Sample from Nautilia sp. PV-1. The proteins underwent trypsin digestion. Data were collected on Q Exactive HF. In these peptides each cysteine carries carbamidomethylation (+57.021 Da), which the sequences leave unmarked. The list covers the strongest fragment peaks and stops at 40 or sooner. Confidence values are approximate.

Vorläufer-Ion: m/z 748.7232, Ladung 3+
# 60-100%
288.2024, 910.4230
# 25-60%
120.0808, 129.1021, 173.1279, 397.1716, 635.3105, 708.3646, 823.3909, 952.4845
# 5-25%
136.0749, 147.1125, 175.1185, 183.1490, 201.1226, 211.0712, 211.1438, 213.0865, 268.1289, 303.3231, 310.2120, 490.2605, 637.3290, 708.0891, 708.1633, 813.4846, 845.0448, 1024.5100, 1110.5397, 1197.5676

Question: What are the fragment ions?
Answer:
y1: 175.1185
y2: 288.2024
y4: 490.2605
y5: 637.3290
y6: 708.3646
y7: 823.3909
y8: 910.4230
y10: 1110.5397
y11: 1197.5676
b7: 813.4846
internal-SI-28: 173.1279
internal-IP-28: 183.1490
internal-SI: 201.1226
internal-IP: 211.1438
internal-PLV: 310.2120
F immonium: 120.0808

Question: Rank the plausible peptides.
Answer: FKDIPLVFSSSISDAFSDIR (0.99)

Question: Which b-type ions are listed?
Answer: b7.